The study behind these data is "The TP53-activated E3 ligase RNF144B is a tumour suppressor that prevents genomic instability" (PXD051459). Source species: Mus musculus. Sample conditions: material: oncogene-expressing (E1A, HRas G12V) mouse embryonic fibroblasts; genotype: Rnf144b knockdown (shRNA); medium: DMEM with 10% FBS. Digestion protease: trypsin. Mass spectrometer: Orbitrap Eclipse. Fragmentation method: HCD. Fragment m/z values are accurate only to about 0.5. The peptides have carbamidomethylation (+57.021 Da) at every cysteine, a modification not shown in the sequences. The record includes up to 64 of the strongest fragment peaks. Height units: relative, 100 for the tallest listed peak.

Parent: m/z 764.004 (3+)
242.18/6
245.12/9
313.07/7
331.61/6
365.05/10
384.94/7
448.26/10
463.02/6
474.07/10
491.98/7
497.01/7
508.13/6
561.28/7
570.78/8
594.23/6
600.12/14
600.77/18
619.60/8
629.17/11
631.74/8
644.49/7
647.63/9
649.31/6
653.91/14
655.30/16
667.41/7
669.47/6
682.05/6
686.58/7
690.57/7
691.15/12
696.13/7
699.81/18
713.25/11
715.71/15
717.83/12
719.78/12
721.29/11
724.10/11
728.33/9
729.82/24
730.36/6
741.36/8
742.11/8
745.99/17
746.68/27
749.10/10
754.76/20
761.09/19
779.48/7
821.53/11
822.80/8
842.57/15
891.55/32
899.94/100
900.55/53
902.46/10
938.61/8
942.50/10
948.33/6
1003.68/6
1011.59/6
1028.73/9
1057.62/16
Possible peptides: {"EDSCPGSVSNTVDTQQHSSVR": 0.99}
PTMs: only the fixed ones | Calculated mass: 2288.9928 Da | Explained intensity: 30% | Bond coverage: 10 of 20 | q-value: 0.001 | Protein match: Round spermatid basic protein 1-like (Rsbn1l, D3Z0K6) | Location: 789-809 | Species: Mus musculus | Neutral mass: 2288.990 Da
Annotated peaks: 245.12 is b2, 448.26 is y4, 474.07 is b4-H2O, 491.98 is b4, 653.91 is y18+++, 686.58 is y12++, 713.25 is y6, 729.82 is y13++, 779.48 is y14++, 842.57 is y16-H2O++, 899.94 is y17++, 942.50 is y8, 1057.62 is y9